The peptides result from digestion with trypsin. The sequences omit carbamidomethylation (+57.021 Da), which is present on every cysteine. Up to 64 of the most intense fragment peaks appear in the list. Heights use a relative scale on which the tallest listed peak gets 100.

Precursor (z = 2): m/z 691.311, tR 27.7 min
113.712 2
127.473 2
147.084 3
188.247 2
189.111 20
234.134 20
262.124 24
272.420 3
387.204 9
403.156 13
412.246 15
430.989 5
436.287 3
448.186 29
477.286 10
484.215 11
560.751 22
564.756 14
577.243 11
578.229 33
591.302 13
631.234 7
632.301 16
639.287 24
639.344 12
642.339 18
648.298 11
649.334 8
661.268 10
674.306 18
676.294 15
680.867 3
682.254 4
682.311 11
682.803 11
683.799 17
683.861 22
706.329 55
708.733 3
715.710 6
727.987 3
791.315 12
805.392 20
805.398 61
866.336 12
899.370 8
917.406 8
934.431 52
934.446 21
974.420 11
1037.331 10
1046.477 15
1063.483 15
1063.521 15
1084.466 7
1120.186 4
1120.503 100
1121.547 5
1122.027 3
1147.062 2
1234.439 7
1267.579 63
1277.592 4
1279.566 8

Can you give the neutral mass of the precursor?
Evaluating 2 × (m/z − 1.00728) gives 1380.607 Da.

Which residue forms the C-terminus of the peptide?
That is lysine (K).

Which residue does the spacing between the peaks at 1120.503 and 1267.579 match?
The gap equals 147.076 and corresponds to phenylalanine (F), which has a residue mass of 147.068.

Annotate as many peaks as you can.
y5	591.302
y6 +D	706.329
y7 +V	805.392
y8 +E	934.431
y9 +E	1063.483
y10 +G	1120.503
y10++	560.751
y11 +F	1267.579
b2 +NF	262.124
b4 +GE	448.186
b6 +EV	676.294
b7 +D	791.315
y8-NH3	917.406
a6	648.298
precursor-H2O++	682.311
precursor-NH3++	682.803

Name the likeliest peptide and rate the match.
  NFGEEVDDESLK: 99%

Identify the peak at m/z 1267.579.
m/z 1267.579 is identified as y11, representing the last 11 residues (FGEEVDDESLK), charge 1+.

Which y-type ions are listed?
y5, y6, y7, y8, y9, y10 and y11.

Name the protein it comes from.
Polyadenylate-binding protein 4 (PABPC4, Q13310), residues 197 to 208.